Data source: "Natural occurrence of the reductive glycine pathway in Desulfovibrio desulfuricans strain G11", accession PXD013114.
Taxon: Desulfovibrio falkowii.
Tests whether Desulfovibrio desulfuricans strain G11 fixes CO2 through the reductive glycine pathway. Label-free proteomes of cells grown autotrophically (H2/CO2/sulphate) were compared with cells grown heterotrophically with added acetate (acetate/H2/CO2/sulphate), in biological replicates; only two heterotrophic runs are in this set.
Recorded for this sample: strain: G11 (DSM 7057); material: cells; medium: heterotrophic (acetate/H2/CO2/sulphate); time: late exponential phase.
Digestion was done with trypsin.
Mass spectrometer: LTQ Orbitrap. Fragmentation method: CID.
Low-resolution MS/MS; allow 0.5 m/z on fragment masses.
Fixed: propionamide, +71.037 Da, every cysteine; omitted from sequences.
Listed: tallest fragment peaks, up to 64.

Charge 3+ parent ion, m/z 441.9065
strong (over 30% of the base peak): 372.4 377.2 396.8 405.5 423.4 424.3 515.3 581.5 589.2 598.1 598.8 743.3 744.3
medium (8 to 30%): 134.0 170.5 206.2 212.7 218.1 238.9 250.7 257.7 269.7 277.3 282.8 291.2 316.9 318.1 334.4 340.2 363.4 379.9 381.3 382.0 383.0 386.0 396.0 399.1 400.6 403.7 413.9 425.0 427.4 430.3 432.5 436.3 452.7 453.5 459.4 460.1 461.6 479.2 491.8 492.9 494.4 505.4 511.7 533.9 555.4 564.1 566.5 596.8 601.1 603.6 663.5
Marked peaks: 291.2 [b5++]; 372.4 [y7++]; 405.5 [b7++]; 505.4 [y9++]; 515.3 [y5]; 581.5 [b5]; 589.2 [b11++]; 598.1 [y11++]; 743.3 [y7]
Possible peptides: {"KSVHEPMPTGLK": 0.99}
Modified residues: none | Formula: C58H98N16O17S | Mass error: -3.0 ppm | Protein: ATP synthase subunit alpha (atpA, A0ABQ0ECV4) | Residues: 140-151 | Protein's organism: Desulfovibrio falkowii | Neutral mass: 1322.698 Da | Stretches of unproven order: S2-V3, H4-E5, P6-M7, P8-L11